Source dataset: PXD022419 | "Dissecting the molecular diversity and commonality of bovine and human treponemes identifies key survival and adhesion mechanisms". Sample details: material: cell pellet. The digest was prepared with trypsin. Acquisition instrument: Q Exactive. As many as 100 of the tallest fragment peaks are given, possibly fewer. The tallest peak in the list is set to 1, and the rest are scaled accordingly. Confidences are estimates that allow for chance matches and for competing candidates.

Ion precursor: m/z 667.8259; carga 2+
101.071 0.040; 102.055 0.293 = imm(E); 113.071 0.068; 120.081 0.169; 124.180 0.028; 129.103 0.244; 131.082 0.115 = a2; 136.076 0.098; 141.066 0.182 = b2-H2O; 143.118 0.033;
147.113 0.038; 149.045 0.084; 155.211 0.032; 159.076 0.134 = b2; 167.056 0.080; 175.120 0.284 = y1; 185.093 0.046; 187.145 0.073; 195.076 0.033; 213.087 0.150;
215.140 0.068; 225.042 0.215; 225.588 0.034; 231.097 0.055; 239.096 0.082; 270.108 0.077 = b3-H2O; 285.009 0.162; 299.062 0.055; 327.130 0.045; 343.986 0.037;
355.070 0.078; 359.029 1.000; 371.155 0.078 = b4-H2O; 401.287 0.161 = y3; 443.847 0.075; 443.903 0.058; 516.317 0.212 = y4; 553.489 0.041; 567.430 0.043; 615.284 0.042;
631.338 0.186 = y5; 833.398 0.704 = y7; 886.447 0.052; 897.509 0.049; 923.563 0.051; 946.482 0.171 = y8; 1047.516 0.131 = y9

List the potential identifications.
GTETLSDDDLLR [confident, 99%]

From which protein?
Uncharacterized protein (FUT82_14880, A0AAE6M8N0, Treponema phagedenis), residues 127 to 138; number of other genes with the same peptide: 2.

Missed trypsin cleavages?
It has none.

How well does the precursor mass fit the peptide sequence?
Calculated m/z 667.8253 implies an error of +0.8 ppm.

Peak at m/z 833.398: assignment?
The ion y7 gives the peak at m/z 833.398; it corresponds to the last 7 residues (SDDDLLR), charge 1+.